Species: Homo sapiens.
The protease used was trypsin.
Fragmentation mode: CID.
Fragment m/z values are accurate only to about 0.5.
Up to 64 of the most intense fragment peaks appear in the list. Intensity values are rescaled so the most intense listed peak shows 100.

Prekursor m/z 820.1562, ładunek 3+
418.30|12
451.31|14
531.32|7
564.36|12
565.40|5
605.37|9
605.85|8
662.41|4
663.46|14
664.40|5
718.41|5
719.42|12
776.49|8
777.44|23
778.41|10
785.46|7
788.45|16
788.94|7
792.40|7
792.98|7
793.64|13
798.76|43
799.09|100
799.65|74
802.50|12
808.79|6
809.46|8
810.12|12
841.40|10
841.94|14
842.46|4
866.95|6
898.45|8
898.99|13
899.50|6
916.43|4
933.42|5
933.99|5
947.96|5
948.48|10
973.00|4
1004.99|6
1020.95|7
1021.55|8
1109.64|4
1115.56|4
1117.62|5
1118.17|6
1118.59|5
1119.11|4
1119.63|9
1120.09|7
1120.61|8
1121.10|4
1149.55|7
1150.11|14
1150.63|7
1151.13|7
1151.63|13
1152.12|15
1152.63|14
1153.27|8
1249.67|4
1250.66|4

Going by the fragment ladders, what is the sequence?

With a charge of 3+, the precursor at m/z 820.1562 amounts to 2457.447 Da as a neutral molecule.

y series, C-terminal residue first, counted from water plus a proton (19.018):
y1 451.31: +432.29 = K(+304.21)
y2 564.36: +113.05 = L/I
y3 663.46: +99.10 = V
y(n) 1152.63: +489.17 = possibly G + K(+304.21) (order not shown)
y(n) 1249.67: +97.04 = P
From the last y ion to the intact peptide (MH+): 1208.78 = a gap (residues unknown)

We read the b series from the N-terminus, starting from a proton (1.007):
b1 418.30: +417.29 = L/I with the terminal +304.21
b2 531.32: +113.02 = L/I
b3 662.41: +131.09 = M
b4 777.44: +115.03 = D

Given the precursor mass, the b ion at 777.44 and the y ion at 1249.67 break bonds that are 432.35 apart: K(+304.21)

The steps fix [TMTpro]-LLMDK[TMTpro]P[gap 489.17]VLK[TMTpro], where a mass stands for residues that they leave open. Mass does not tell L from I, so L stands for either.

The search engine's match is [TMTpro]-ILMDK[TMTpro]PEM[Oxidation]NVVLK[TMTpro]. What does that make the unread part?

- EM[Oxidation]NV: calculated 489.189, observed 489.17
The whole peptide comes to 2457.452 Da, against 2457.447 measured.

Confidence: very strong
Fragment annotation: 777.44 -> b4, 663.46 -> y3, 1152.63 -> y7, 841.94 -> y9²⁺, 451.31 -> y1, 418.30 -> b1, 564.36 -> y2, 778.41 -> b4 13C, 948.48 -> b11²⁺, 605.37 -> b5²⁺, 1021.55 -> y12²⁺, 898.45 -> b10²⁺, 531.32 -> b2, 664.40 -> y3 13C, 718.41 -> b7²⁺, 565.40 -> y2 13C, 1249.67 -> y8, 662.41 -> b3, 1250.66 -> y8 13C